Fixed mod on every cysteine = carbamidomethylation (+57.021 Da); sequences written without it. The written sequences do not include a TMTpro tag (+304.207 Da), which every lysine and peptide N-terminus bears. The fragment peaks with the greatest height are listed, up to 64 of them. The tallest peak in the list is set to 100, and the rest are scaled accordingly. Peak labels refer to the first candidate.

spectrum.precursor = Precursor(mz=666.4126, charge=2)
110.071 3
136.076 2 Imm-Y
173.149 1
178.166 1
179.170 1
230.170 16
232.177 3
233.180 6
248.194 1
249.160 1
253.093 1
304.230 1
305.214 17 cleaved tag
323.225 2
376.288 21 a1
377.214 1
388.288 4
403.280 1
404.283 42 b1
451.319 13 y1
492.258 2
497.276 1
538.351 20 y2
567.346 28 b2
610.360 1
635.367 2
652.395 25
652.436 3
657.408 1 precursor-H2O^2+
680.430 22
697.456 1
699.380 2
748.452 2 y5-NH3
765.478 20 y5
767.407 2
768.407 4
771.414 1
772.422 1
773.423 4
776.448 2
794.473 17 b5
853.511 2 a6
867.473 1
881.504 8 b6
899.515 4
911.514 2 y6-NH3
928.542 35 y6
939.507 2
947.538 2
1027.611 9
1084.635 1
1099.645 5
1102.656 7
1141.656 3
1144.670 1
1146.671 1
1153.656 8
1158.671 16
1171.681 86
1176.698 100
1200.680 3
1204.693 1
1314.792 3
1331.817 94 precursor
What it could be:
* VYGAVSK, likely
Precursor neutral mass: 1330.811 Da

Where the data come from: Sample organism: Rattus norvegicus. Conditions of this sample: material: hippocampus; time: young adult (8 weeks old at start); tmt mix: ethanol gavage and water gavage rats; fraction: 16. Proteolysis: trypsin. Acquisition instrument: Q Exactive HF.